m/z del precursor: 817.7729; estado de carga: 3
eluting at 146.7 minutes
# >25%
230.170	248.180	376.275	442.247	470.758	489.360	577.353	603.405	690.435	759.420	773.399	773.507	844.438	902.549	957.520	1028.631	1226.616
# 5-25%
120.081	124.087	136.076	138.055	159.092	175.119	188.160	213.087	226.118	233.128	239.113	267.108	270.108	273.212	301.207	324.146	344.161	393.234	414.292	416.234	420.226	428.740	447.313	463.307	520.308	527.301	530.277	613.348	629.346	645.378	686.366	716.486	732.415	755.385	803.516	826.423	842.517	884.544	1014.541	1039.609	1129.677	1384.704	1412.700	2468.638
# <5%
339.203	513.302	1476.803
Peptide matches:
* [TMT6plex]-ADNVGSALGPDWHEGLNLK[TMT6plex] - 99%
Modified residues: a TMT 6/10/11-plex tag on the N-terminus and a TMT 6/10/11-plex tag on K19 | Chemical formula: C103[13C]8H173N27[15N]2O33 | Precursor mass error: +0.4 ppm | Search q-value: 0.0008 | Organism: Homo sapiens | Order not shown by the fragments: P10-D11
Fragment annotation: immonium W (159.092); internal PD (213.087); cleaved tag (230.170); internal HE-CO (239.113); internal HE (267.108); internal GPD (270.108); a1 (273.212); b1 (301.207); internal WH (324.146); internal ALGP (339.203); y1 (376.275); b2 (416.234); y2 (489.360); y7^2+ (520.308); b3 (530.277); y3 (603.405); y8^2+ (613.348); b4 (629.346); b5 (686.366); y4 (716.486); b6-H2O (755.385); b6 (773.399); y5 (773.507); b7-H2O (826.423); b7 (844.438); y6-H2O (884.544); y6 (902.549); b8 (957.520); b9 (1014.541); y7 (1039.609); b11 (1226.616); a12 (1384.704); b12 (1412.700)

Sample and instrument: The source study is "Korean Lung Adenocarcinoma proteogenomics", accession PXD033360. The sample under study is from Homo sapiens. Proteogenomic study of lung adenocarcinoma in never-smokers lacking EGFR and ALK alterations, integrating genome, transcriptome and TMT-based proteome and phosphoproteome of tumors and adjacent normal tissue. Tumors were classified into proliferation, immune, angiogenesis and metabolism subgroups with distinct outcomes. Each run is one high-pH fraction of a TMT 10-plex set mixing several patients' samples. Sample details: material: lung tissue; clinical group: never-smoker lung adenocarcinoma without EGFR or ALK alteration; extract: tryptic peptides, high-pH reversed-phase fraction, global proteome; fraction: 10. Enzyme used for proteolysis: trypsin. Fragmentation was carried out by HCD, with Q Exactive as the instrument.